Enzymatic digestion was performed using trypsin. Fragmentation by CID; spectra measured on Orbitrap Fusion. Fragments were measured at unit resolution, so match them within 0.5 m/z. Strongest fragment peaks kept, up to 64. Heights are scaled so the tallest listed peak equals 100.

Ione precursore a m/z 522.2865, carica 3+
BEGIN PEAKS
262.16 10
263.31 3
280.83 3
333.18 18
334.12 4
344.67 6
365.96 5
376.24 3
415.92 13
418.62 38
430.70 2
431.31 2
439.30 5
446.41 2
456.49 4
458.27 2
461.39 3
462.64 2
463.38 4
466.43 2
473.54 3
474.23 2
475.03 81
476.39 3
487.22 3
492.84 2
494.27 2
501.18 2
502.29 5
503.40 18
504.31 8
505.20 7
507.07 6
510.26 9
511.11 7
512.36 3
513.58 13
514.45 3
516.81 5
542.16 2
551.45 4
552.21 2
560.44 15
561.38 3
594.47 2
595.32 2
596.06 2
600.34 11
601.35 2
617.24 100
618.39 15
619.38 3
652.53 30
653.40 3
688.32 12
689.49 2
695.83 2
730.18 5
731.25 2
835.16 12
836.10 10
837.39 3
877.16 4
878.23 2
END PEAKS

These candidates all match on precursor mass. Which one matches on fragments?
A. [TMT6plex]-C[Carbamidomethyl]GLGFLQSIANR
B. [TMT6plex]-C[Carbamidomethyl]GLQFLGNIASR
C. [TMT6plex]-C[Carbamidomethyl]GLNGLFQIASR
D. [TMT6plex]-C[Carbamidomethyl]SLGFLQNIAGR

Answer: B ([TMT6plex]-C[Carbamidomethyl]GLQFLGNIASR). The matched b and y ions number 9 for A, 13 for B, 6 for C and 1 for D.

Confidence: confident
Fragment ions: 262.16 (y2); 333.18 (y3); 617.24 (y6); 439.30 (y8^2); 688.32 (b4); 835.16 (b5); 475.03 (b6^2); 652.53 (b10^2); 600.34 (y6-NH3); 503.40 (y9^2 or b7^2); 601.35 (y6-NH3+i); 618.39 (y6+i); 689.49 (b4+i)